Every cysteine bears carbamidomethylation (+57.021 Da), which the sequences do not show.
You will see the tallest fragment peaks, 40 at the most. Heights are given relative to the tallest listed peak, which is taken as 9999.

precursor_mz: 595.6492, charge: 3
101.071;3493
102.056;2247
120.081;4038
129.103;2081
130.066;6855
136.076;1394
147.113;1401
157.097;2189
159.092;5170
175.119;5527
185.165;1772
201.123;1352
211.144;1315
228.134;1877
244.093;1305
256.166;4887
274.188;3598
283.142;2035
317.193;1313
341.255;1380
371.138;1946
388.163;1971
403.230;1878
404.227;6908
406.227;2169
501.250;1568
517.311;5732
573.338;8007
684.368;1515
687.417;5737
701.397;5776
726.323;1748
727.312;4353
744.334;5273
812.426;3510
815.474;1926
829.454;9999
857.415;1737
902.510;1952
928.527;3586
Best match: QCVINELVQQGLEVR (high, 99%)
Mods: only the fixed ones; Molecular formula: C75H129N23O25S; Calculated mass: 1783.9251 Da; Precursor mass error: +0.4 ppm; Bond coverage: 10 of 14; Protein match: Torsin (TOR2A, A0A8V1AC68); Measured neutral mass: 1783.926 Da
Fragment assignments: 101.071 [a1], 102.056 [imm E], 175.119 [y1], 228.134 [IN internal], 244.093 [NE internal], 274.188 [y2], 371.138 [b3-NH3], 388.163 [b3], 403.230 [y3], 406.227 [y7-H2O++], 501.250 [b4], 573.338 [y5], 684.368 [y6-NH3], 701.397 [y6], 726.323 [b6-H2O], 727.312 [b6-NH3], 744.334 [b6], 812.426 [y7-NH3], 829.454 [y7], 857.415 [b7], 928.527 [y8]

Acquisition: Sample details: organism: Gallus gallus; fraction: high-pH fraction 7. Proteolysis: trypsin. Mass spectrometer: Q Exactive. Fragmentation method: HCD.